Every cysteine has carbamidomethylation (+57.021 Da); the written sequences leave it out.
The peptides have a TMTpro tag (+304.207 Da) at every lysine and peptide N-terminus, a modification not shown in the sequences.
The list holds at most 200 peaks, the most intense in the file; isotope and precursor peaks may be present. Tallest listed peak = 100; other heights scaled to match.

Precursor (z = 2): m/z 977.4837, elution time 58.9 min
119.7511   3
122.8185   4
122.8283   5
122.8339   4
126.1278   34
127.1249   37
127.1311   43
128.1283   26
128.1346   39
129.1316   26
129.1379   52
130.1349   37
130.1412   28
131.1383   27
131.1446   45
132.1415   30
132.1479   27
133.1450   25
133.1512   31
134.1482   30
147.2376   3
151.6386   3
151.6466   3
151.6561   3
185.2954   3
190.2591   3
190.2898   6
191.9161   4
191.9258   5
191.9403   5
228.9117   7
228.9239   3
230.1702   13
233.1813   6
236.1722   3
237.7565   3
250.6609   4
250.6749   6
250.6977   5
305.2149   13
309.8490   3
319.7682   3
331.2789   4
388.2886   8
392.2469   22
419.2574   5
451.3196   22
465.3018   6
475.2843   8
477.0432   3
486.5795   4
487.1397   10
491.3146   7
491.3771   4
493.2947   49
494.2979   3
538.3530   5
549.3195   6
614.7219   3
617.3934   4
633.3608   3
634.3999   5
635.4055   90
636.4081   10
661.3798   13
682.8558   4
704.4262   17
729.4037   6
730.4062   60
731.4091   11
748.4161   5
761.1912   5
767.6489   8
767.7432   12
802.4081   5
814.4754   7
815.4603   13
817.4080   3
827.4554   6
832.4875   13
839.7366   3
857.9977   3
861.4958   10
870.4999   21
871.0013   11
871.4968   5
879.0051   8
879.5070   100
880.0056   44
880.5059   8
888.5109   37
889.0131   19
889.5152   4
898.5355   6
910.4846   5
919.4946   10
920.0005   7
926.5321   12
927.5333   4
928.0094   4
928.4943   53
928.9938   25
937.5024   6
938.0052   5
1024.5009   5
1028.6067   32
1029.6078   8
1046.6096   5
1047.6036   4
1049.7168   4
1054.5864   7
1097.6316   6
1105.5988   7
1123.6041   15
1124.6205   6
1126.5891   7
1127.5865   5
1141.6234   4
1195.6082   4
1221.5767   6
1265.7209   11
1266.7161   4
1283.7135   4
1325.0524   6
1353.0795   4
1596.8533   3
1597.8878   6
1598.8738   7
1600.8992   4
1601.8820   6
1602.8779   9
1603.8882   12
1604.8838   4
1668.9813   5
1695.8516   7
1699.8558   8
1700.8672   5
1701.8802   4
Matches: {"STPAS[Phospho]PVQS[Phospho]PSK": "99%"}
PTMs: phosphorylation on S5 and phosphorylation on S9 | Precursor error: +1.1 ppm | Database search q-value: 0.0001 | Protein match: Beta-adducin (Add2, Q9QYB8) | Taxon: Mus musculus
Ions assigned: y1 at 451.3196 | y2 at 538.3530 | y3 at 635.4055 | y4 at 802.4081 | y7 at 1126.5891 | b1 at 392.2469 | b2 at 493.2947 | b4 at 661.3798 | b7 at 1024.5009 | y3-H2O at 617.3934 | y4-H3PO4 at 704.4262 | y5-H3PO4 at 832.4875 | y7-H3PO4 at 1028.6067 | y8-H3PO4 at 1195.6082 | b2-H2O at 475.2843 | b5-H3PO4 at 730.4062 | b6-H3PO4 at 827.4554 | b7-H3PO4 at 926.5321 | b8-H3PO4 at 1054.5864 | b9-H3PO4 at 1221.5767 | a2 at 465.3018 | parent-H3PO4^2 at 928.4943 | intact tag at 305.2149 | tag reporter at 126.1278 | tag reporter at 127.1249 | tag reporter at 127.1311 | tag reporter at 128.1283 | tag reporter at 128.1346 | tag reporter at 129.1316 | tag reporter at 129.1379 | tag reporter at 130.1349 | tag reporter at 130.1412 | tag reporter at 131.1383 | tag reporter at 131.1446 | tag reporter at 132.1415 | tag reporter at 132.1479 | tag reporter at 133.1450 | tag reporter at 133.1512 | tag reporter at 134.1482 | b2 isotope at 494.2979 | y3 isotope at 636.4081 | b5-H3PO4 isotope at 731.4091 | b7-H3PO4 isotope at 927.5333 | parent-H3PO4^2 isotope at 928.9938 | y7-H3PO4 isotope at 1029.6078 | y7 isotope at 1127.5865

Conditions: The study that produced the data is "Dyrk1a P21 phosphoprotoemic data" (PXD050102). Derived from Mus musculus. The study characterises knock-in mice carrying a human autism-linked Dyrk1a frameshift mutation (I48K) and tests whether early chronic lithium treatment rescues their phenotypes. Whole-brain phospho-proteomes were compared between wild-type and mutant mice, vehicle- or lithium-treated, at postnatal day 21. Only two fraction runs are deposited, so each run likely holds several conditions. Sample details: material: whole brain; time: postnatal day 21; extract: phosphopeptide immunoaffinity enrichment. Enzyme: trypsin. Mass spectrometer Orbitrap Fusion, fragmentation HCD.